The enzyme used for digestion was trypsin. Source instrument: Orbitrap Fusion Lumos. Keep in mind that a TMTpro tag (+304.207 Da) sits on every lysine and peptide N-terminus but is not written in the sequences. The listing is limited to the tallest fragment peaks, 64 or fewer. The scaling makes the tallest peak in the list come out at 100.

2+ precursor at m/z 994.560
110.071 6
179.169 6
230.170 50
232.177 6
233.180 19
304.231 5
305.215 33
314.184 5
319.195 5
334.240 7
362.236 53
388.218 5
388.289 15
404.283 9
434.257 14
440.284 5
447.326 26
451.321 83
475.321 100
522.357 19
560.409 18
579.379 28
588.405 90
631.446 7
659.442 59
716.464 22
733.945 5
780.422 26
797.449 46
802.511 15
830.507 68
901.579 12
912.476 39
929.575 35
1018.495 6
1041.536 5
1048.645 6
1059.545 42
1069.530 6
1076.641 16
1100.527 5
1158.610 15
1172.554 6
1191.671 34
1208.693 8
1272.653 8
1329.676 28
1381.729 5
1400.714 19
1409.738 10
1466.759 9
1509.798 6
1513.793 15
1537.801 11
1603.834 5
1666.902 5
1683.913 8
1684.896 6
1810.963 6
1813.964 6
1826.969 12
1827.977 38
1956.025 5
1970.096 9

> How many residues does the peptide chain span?
It contains 13 residues.

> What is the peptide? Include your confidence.
  GLLAGNVFDW(diox)GAK [0.90]

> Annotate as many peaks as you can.
  451.321 y1
  522.357 y2
  579.379 y3
  797.449 y4
  912.476 y5
  1059.545 y6
  1158.610 y7
  1272.653 y8
  1329.676 y9
  1400.714 y10
  1513.793 y11
  362.236 b1
  475.321 b2
  588.405 b3
  659.442 b4
  716.464 b5
  830.507 b6
  929.575 b7
  1076.641 b8
  1191.671 b9
  1409.738 b10
  1466.759 b11
  1537.801 b12
  780.422 y4-NH3
  1041.536 y6-H2O
  334.240 a1
  447.326 a2
  560.409 a3
  631.446 a4
  802.511 a6
  901.579 a7
  1048.645 a8
  1509.798 a12
  305.215 whole tag

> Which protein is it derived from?
4'-phosphopantetheine phosphatase (Pank4, Q80YV4), residues 560 to 572.

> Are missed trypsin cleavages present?
The peptide contains none.

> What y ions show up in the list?
y1, y2, y3, y4, y5, y6, y7, y8, y9, y10 and y11.